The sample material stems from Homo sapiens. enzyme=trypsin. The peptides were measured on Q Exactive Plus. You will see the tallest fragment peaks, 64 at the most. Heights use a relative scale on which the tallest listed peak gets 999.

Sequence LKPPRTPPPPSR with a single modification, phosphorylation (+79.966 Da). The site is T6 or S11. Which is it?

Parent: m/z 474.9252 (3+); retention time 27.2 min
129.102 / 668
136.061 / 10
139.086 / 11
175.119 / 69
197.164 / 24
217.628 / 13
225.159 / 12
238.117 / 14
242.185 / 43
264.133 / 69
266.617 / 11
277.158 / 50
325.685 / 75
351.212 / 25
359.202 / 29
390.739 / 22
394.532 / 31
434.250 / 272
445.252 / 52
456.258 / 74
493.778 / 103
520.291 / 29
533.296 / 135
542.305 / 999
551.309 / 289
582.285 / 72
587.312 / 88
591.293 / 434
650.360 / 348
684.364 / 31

The evidence from y6++ at 325.685, y4 at 456.258 and y6 at 650.360 fits T6 and not S11. It is on T6, making the peptide LKPPRT[+79.9663]PPPPSR.

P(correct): 0.99
Matched peaks: {"y1": 175.12, "b2-NH3": 225.16, "b2": 242.19, "y5++": 277.16, "y6++": 325.69, "internal-PPR": 351.21, "y3": 359.20, "y10+++": 394.53, "y8-H3PO4++": 445.25, "y4": 456.26, "y9-H3PO4++": 493.78, "y10-H3PO4++": 542.31, "y10-H2O++": 582.29, "y10++": 591.29, "y6": 650.36}